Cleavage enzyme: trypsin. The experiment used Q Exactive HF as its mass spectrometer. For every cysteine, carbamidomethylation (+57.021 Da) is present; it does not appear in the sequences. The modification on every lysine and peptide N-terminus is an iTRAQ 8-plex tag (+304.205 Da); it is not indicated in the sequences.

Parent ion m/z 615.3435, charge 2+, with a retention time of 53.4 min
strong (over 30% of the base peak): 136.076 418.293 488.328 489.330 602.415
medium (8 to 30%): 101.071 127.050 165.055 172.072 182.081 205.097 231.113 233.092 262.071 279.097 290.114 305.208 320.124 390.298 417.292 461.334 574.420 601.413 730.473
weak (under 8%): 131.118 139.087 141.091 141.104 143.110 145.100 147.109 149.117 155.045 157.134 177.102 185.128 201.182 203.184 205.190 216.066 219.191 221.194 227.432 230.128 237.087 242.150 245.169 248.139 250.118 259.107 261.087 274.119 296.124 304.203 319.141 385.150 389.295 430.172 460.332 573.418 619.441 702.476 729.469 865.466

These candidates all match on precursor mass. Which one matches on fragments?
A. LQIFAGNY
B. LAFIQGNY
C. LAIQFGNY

Answer: C
Count the b and y ions that match: 3 for A, 4 for B and 6 for C.

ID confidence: 0.98
Assignments: y(1) (182.081) | y(2) (296.124) | b(1) (418.293) | b(2) (489.330) | b(3) (602.415) | b(4) (730.473) | y(2)-NH3 (279.097) | a(1) (390.298) | a(2) (461.334) | a(3) (574.420) | a(4) (702.476) | internal-AI-CO (157.134) | internal-GN (172.072) | internal-FG-CO (177.102) | internal-AI (185.128) | internal-FG (205.097) | internal-IQ (242.150) | internal-FGN (319.141) | Imm-Q (101.071) | Imm-Y (136.076) | cleaved tag (305.208)